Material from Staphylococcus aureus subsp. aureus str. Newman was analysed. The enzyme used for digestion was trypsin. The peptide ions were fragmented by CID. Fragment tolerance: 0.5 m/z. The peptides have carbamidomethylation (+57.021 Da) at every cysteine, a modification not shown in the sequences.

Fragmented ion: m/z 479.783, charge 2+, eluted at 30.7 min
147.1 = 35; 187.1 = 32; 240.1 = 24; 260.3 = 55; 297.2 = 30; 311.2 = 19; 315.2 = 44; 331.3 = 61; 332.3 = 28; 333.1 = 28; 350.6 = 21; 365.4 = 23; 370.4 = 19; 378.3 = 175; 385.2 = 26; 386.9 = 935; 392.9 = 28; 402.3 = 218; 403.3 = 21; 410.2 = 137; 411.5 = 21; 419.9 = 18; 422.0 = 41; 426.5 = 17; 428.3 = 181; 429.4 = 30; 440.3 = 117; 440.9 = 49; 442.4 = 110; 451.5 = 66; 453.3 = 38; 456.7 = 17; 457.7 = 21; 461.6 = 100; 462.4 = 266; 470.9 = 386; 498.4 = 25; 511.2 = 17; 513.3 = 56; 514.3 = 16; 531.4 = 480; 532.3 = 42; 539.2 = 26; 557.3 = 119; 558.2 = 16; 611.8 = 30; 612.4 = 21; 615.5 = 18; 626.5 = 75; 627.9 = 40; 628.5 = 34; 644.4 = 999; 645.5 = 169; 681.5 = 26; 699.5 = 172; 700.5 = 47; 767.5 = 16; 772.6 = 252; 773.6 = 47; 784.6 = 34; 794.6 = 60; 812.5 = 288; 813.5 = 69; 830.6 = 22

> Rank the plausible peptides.
- GEKLEAAIK (99%)

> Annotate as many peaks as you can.
147.1 = y1; 260.3 = y2; 331.3 = y3; 402.3 = y4; 531.4 = y5; 644.4 = y6; 772.6 = y7; 386.9 = y7^2; 187.1 = b2; 315.2 = b3; 428.3 = b4; 557.3 = b5; 628.5 = b6; 699.5 = b7; 812.5 = b8; 513.3 = y5-H2O; 626.5 = y6-H2O; 442.4 = y8-H2O^2; 297.2 = b3-H2O; 410.2 = b4-H2O; 681.5 = b7-H2O; 794.6 = b8-H2O; 470.9 = precursor-H2O^2; 403.3 = y4+i; 429.4 = b4+i; 532.3 = y5+i; 558.2 = b5+i; 645.5 = y6+i; 700.5 = b7+i; 773.6 = y7+i; 813.5 = b8+i

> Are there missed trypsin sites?
Cleavage was missed after K3, for a total of 1.

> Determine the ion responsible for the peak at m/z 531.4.
Ion: y5. m/z: 531.4. Corresponds to the last 5 residues (EAAIK), charge 1+.

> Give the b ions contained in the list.
b2, b3, b4, b5, b6, b7 and b8.